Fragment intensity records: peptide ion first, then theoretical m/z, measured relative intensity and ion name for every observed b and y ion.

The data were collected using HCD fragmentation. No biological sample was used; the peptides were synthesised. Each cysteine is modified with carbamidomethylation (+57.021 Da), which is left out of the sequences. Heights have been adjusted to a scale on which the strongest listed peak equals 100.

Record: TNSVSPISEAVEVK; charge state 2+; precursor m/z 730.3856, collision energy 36
```
#1 147.1128	11.6 y1+
#2 216.0979	100.0 b2+
#3 246.1812	20.9 y2+
#4 303.1299	58.2 b3+
#5 375.2238	15.1 y3+
#6 402.1983	2.3 b4+
#7 474.2922	18.6 y4+
#8 486.2740	8.1 y9++
#9 489.2303	3.5 b5+
#10 545.3293	18.6 y5+
#11 579.3243	2.3 y11++
#12 586.2831	2.3 b6+
#13 674.3719	7.0 y6+
#14 761.4039	24.4 y7+
#15 874.4880	5.8 y8+
#16 971.5408	36.0 y9+
#17 1058.5729	31.4 y10+
#18 1157.6412	4.7 y11+
#19 1244.6732	7.0 y12+
```

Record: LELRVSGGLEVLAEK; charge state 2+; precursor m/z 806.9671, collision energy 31
```
#1 147.1128	66.0 y1+
#2 243.1339	11.0 b2+
#3 276.1554	56.0 y2+
#4 347.1925	65.0 y3+
#5 460.2766	43.0 y4+
#6 463.2769	13.0 b9++
#7 527.7982	44.0 b10++
#8 559.3450	21.0 y5+
#9 577.3324	55.0 b11++
#10 633.8745	15.0 b12++
#11 685.9037	76.0 y13++
#12 812.4625	17.0 b8+
#13 925.5466	16.0 b9+
#14 1002.5466	10.0 y10+
#15 1054.5891	100.0 b10+
#16 1153.6576	75.0 b11+
#17 1266.7416	39.0 b12+
#18 1337.7787	36.0 b13+
#19 1466.8213	35.0 b14+
```

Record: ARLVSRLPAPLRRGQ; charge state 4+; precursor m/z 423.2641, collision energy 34
```
#1 147.0764	28.0 y1+
#2 228.1455	8.0 b2+
#3 298.8471	4.0 y8+++
#4 341.2296	8.0 b3+
#5 342.2192	40.0 b6++
#6 363.7221	12.0 y6++
#7 398.7612	44.0 b7++
#8 440.2980	12.0 b4+
#9 447.7670	100.0 y8++
#10 450.6090	12.0 y12+++
#11 482.8062	56.0 b9++
#12 488.3037	48.0 y13+++
#13 504.3091	28.0 y9++
#14 527.3300	8.0 b5+
```

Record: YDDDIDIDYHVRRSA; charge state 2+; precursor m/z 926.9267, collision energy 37
```
#1 279.0975	19.0 b2+
#2 333.1881	9.0 y3+
#3 394.1245	15.0 b3+
#4 444.7436	100.0 y7++
#5 502.2570	8.0 y8++
#6 509.1514	29.0 b4+
#7 558.7991	57.0 y9++
#8 616.3126	6.0 y10++
#9 622.2355	3.0 b5+
#10 672.8546	30.0 y11++
#11 725.4165	3.0 y6+
#12 730.3680	15.0 y12++
#13 737.2625	7.0 b6+
#14 787.8815	18.0 y13++
#15 888.4799	14.0 y7+
```

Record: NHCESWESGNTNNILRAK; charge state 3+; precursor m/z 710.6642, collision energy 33
```
#1 147.1128	24.0 y1+
#2 218.1499	8.0 y2+
#3 252.1091	100.0 b2+
#4 374.2510	27.0 y3+
#5 412.1398	20.0 b3+
#6 465.2800	14.0 y8++
#7 487.3351	52.0 y4+
#8 522.3015	8.0 y9++
#9 541.1824	24.0 b4+
#10 550.8122	16.0 y10++
#11 594.3282	20.0 y11++
#12 600.4191	28.0 y5+
#13 628.2144	34.0 b5+
#14 651.7438	6.0 b11++
#15 714.4621	50.0 y6+
#16 795.4052	17.0 y14++
#17 814.2937	22.0 b6+
#18 828.5050	45.0 y7+
#19 859.9265	8.0 y15++
#20 929.5527	30.0 y8+
#21 939.9418	31.0 y16++
#22 943.3363	21.0 b7+
#23 1043.5956	14.0 y9+
#24 1187.6492	31.0 y11+
#25 1316.6917	7.0 y12+
```

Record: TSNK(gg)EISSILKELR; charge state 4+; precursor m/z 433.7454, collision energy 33
```
#1 175.1190	13.0 y1+
#2 189.0870	22.0 b2+
#3 273.1375	4.0 b4++
#4 273.1739	5.0 y4++
#5 288.2030	44.0 y2+
#6 303.1299	2.0 b3+
#7 329.7159	15.0 y5++
#8 337.6588	2.0 b5++
#9 386.2580	15.0 y6++
#10 417.2456	38.0 y3+
#11 429.7740	26.0 y7++
#12 473.2900	100.0 y8++
#13 477.2840	5.0 y11+++
#14 515.2983	2.0 y12+++
#15 529.8320	41.0 y9++
#16 545.2678	5.0 b4+
#17 545.3406	85.0 y4+
#18 594.3533	27.0 y10++
#19 658.4246	92.0 y5+
#20 674.3104	14.0 b5+
#21 715.4223	6.0 y11++
#22 771.5087	18.0 y6+
#23 858.5407	19.0 y7+
#24 945.5728	30.0 y8+
#25 1058.6569	5.0 y9+
#26 1187.6995	2.0 y10+
```

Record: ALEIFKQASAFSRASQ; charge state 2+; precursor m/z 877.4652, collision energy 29
```
#1 147.0764	65.0 y1+
#2 185.1284	42.0 b2+
#3 314.1711	100.0 b3+
#4 427.2551	29.0 b4+
#5 461.2467	20.0 y4+
#6 548.2787	18.0 y5+
#7 574.3235	14.0 b5+
#8 590.8071	12.0 y11++
#9 695.3471	10.0 y6+
#10 720.8834	21.0 y13++
#11 766.3842	22.0 y7+
#12 785.4046	34.0 y14++
#13 804.4307	25.0 b15++
#14 830.4771	20.0 b7+
#15 853.4163	46.0 y8+
#16 924.4534	65.0 y9+
#17 1052.5120	98.0 y10+
#18 1180.6069	47.0 y11+
#19 1327.6753	44.0 y12+
```

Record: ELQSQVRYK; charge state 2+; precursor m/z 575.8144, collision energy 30
```
#1 147.1128	60.8 y1+
#2 243.1339	23.5 b2+
#3 310.1761	11.8 y2+
#4 371.1925	11.8 b3+
#5 454.7511	37.3 y7++
#6 466.2773	23.5 y3+
#7 511.2931	21.6 y8++
#8 565.3456	23.5 y4+
#9 693.4042	21.6 y5+
#10 780.4363	100.0 y6+
#11 841.4526	11.8 b7+
#12 908.4948	60.8 y7+
#13 1004.5160	11.8 b8+
```

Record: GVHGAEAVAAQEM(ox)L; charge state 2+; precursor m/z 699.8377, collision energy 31
```
#1 132.1019	3.0 y1+
#2 279.1373	70.0 y2+
#3 294.1561	22.0 b3+
#4 351.1775	13.0 b4+
#5 361.1850	4.0 b8++
#6 396.7036	22.0 b9++
#7 408.1799	21.0 y3+
#8 422.2146	21.0 b5+
#9 432.2221	25.0 b10++
#10 496.2514	14.0 b11++
#11 536.2385	9.0 y4+
#12 551.2573	26.0 b6+
#13 560.7727	19.0 b12++
#14 607.2756	6.0 y5+
#15 622.2944	58.0 b7+
#16 678.3127	4.0 y6+
#17 721.3628	100.0 b8+
#18 792.3999	82.0 b9+
#19 863.4370	69.0 b10+
#20 991.4955	31.0 b11+
#21 1120.5382	26.0 b12+
```

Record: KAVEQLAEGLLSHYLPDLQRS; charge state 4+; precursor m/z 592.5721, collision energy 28
```
#1 106.0499	9.0 y1+
#2 200.1394	1.0 b2+
#3 262.1510	2.0 y2+
#4 278.6581	12.0 b5++
#5 299.2078	4.0 b3+
#6 335.2001	21.0 b6++
#7 358.1903	76.0 y6++
#8 370.7187	14.0 b7++
#9 390.2096	11.0 y3+
#10 428.2504	6.0 b4+
#11 435.2400	5.0 b8++
#12 463.7507	7.0 b9++
#13 500.2719	2.0 y13+++
#14 503.2936	18.0 y4+
#15 520.2928	3.0 b10++
#16 543.2861	3.0 y14+++
#17 556.3090	70.0 b5+
#18 564.7935	15.0 y9++
#19 608.3094	18.0 y10++
#20 618.3206	15.0 y5+
#21 664.8515	39.0 y11++
#22 669.3930	66.0 b6+
#23 688.8802	22.0 b13++
#24 715.3734	79.0 y6+
#25 721.3936	14.0 y12++
#26 740.4301	28.0 b7+
#27 749.9042	88.0 y13++
#28 770.4119	55.0 b14++
#29 814.4255	100.0 y14++
#30 826.9540	32.0 b15++
#31 828.4574	10.0 y7+
#32 849.9441	52.0 y15++
#33 869.4727	6.0 b8+
#34 906.4861	5.0 y16++
#35 926.4942	12.0 b9+
#36 932.9938	7.0 b17++
#37 991.5208	7.0 y8+
#38 1039.5782	3.0 b10+
#39 1215.6117	2.0 y10+
```

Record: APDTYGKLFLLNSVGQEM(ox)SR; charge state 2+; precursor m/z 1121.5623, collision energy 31
```
#1 175.1190	27.8 y1+
#2 262.1510	22.2 y2+
#3 385.1718	38.9 b4+
#4 548.2351	33.3 b5+
#5 723.3090	66.7 y6+
#6 733.3515	100.0 b7+
#7 846.4356	100.0 b8+
#8 847.9484	22.2 y15++
#9 909.4095	33.3 y8+
#10 980.0038	27.8 y17++
#11 993.5040	72.2 b9+
#12 1023.4524	77.8 y9+
#13 1106.5880	66.7 b10+
#14 1136.5365	83.3 y10+
#15 1219.6721	27.8 b11+
#16 1249.6205	61.1 y11+
#17 1333.7151	77.8 b12+
#18 1396.6890	94.4 y12+
#19 1509.7729	61.1 y13+
#20 1637.8679	22.2 y14+
#21 1694.8894	27.8 y15+
```